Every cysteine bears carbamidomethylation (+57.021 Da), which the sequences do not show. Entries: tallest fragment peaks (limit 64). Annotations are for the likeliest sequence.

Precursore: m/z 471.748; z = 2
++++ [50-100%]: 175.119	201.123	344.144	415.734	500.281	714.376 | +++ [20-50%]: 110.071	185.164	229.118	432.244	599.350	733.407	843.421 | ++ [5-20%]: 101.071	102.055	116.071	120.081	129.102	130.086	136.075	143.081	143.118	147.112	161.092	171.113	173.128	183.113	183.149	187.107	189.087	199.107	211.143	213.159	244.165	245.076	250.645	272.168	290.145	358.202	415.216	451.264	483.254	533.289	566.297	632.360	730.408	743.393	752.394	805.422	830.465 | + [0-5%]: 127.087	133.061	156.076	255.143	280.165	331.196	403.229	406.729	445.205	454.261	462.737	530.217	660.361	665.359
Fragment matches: 175.119 y1 +R, 290.145 y2 +D, 403.229 y3 +I, 500.281 y4 +P, 250.645 y4^2, 599.350 y5 +V, 714.376 y6 +D, 843.421 y7 +E, 229.118 b2 +VE, 344.144 b3 +D, 483.254 y4-17, 201.123 a2, 462.737 parent-18^2, 183.149 internal-PI-28, 211.143 internal-PI, 245.076 internal-ED, 102.055 E immonium
ID: VEDVPIDR
Estimated probability: 0.99
Not ruled out: none found
Chemical formula: C40H67N11O15
Calculated mass: 941.4818 Da
Matched intensity: 53%
Bonds covered: 7 of 7
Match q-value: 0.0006
Order not shown by the fragments: none

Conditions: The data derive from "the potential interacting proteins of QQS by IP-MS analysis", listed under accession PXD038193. Species sampled: Arabidopsis thaliana. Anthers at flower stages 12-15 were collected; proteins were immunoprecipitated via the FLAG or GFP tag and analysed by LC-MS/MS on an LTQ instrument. Protease: trypsin. Recorded with HCD fragmentation (instrument: LTQ).